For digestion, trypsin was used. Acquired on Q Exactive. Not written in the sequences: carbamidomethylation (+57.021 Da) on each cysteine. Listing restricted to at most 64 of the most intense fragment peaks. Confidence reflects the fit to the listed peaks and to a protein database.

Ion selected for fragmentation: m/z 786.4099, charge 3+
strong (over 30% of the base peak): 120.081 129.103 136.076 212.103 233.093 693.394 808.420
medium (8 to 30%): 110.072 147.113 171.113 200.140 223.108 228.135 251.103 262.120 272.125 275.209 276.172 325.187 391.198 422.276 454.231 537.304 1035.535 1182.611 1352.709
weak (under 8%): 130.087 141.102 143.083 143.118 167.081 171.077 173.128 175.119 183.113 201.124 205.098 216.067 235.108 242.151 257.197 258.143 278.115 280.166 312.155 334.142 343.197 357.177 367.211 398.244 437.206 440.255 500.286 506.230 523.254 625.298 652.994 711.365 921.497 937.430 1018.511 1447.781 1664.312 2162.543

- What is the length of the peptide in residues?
  The peptide is 21 residues long.

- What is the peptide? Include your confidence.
  * YSTPNLESLGLFNIDGVDFKK (99%)

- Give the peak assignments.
  147.113  y1
275.209  y2
422.276  y3
537.304  y4
693.394  y6
808.420  y7
921.497  y8
1035.535  y9
1182.611  y10
1352.709  y12
251.103  b2
129.103  y1-H2O
130.087  y1-NH3
257.197  y2-H2O
1018.511  y9-NH3
1447.781  y13-H2O
233.093  b2-H2O
334.142  b3-H2O
223.108  a2
143.118  LG-CO internal
171.113  LG internal
173.128  SL-CO internal
183.113  SL-H2O internal
200.140  NL-CO internal
201.124  SL internal
212.103  PN internal
228.135  NL internal
258.143  SLG internal
262.120  FN internal
272.125  DGV internal
276.172  FK internal
325.187  PNL internal
357.177  NLE internal
391.198  DFK internal
454.231  PNLE internal
120.081  imm F
136.076  imm Y

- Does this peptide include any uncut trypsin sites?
  No cut occurred after K20, so the count is 1.

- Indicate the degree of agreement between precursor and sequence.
  The error is +5.4 ppm relative to the theoretical m/z of 786.4056.